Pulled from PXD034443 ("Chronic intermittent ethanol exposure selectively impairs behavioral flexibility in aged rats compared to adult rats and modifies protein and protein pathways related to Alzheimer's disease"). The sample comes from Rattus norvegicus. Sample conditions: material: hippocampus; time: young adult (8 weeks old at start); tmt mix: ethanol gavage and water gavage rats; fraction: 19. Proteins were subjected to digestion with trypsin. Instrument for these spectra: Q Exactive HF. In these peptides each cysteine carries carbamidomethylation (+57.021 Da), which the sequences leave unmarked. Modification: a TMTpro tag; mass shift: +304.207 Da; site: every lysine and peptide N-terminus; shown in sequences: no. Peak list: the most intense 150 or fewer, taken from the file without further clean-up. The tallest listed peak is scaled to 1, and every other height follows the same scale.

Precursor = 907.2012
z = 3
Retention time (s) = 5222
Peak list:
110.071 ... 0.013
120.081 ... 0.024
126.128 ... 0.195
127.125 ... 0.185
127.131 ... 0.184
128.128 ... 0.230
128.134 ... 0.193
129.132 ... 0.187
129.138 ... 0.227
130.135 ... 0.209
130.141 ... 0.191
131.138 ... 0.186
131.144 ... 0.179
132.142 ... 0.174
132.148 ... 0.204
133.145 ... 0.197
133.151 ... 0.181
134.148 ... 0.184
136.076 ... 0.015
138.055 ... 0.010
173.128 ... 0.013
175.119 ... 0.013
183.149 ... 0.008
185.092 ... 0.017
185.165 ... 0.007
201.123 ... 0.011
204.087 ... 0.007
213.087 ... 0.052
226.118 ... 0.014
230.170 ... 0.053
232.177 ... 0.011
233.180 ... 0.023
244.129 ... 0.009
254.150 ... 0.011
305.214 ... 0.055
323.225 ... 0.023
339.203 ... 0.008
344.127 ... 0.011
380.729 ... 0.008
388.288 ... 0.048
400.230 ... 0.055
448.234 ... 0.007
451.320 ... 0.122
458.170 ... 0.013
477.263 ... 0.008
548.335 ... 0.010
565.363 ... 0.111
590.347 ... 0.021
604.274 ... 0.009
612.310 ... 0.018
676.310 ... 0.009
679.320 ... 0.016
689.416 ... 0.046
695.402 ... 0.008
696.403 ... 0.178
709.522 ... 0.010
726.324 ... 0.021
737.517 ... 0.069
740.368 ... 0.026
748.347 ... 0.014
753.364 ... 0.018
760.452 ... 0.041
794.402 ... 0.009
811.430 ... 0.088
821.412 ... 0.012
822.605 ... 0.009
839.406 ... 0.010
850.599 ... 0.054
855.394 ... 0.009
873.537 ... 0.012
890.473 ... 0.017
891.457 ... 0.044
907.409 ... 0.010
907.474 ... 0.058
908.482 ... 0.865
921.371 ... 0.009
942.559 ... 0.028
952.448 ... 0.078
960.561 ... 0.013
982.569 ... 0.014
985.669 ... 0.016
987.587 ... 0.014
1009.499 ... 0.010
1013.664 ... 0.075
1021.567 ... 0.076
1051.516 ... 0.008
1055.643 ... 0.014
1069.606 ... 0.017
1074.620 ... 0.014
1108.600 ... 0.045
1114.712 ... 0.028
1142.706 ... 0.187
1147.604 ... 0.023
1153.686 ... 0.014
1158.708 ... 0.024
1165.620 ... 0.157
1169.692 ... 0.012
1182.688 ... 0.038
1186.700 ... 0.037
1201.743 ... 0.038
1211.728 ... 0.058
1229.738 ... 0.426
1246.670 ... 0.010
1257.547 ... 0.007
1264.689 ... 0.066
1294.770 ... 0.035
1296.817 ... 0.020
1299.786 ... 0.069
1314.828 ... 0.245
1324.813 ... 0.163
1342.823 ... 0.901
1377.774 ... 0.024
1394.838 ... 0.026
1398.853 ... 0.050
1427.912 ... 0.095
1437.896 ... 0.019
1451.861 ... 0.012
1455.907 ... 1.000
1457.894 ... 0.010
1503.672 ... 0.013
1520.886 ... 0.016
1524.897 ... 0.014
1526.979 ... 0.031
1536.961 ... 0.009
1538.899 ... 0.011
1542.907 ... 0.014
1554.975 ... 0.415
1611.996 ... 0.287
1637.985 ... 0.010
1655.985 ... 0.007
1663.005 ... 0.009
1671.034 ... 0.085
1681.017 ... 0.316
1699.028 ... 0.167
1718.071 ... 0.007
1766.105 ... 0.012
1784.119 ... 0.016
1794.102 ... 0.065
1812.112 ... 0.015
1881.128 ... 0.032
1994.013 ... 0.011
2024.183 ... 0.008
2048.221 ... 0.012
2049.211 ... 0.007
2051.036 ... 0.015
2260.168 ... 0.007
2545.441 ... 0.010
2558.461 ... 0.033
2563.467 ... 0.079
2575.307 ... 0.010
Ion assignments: 451.320 is y1 +K, 565.363 is y2 +N, 696.403 is y3 +M, 811.430 is y4 +D, 1021.567 is y6 +LP, 1108.600 is y7 +S, 1165.620 is y8 +G, 1264.689 is y9 +V, 1377.774 is y10 +L, 737.517 is b1 +K, 850.599 is b2 +L, 1013.664 is b3 +Y, 1142.706 is b4 +E, 1229.738 is b5 +S, 1342.823 is b6 +L, 1455.907 is b7 +L, 1554.975 is b8 +V, 1611.996 is b9 +G, 1699.028 is b10 +S, 1812.112 is b11 +L, 2024.183 is b13 +PD, 548.335 is y2-NH3, 794.402 is y4-NH3, 890.473 is y5-H2O, 891.457 is y5-NH3, 1147.604 is y8-H2O, 1246.670 is y9-H2O, 1211.728 is b5-H2O, 1324.813 is b6-H2O, 1437.896 is b7-H2O, 1536.961 is b8-H2O, 1681.017 is b10-H2O, 1794.102 is b11-H2O, 1069.606 is b14-NH3^2, 709.522 is a1, 822.605 is a2, 985.669 is a3, 1114.712 is a4, 1201.743 is a5, 1314.828 is a6, 1427.912 is a7, 1526.979 is a8, 1671.034 is a10, 1784.119 is a11, 173.128 is int(SL-CO), 185.092 is int(PD-CO), 201.123 is int(SL), 213.087 is int(PD), 226.118 is int(VGS-H2O), 244.129 is int(VGS), 344.127 is int(PDM), 458.170 is int(PDMN), 136.076 is imm. Y, 305.214 is tag ion, 126.128 is reporter ion, 127.125 is reporter ion, 127.131 is reporter ion, 128.128 is reporter ion, 128.134 is reporter ion, 129.132 is reporter ion, 129.138 is reporter ion, 130.135 is reporter ion, 130.141 is reporter ion, 131.138 is reporter ion, 131.144 is reporter ion, 132.142 is reporter ion, 132.148 is reporter ion, 133.145 is reporter ion, 133.151 is reporter ion, 134.148 is reporter ion
Best hit: KLYESLLVGSLPDMNK (confidence 0.99)
Modifications: only the fixed ones
Chemical formula: C105[13C]21H210N22[15N]6O34S
Mass error: +0.2 ppm
Bond coverage: 15 of 15
Protein match: Glycogen [starch] synthase, muscle (Gys1, A2RRU1)
Position in protein: 403-418
Protein's organism: Rattus norvegicus
Neutral mass: 2718.582 Da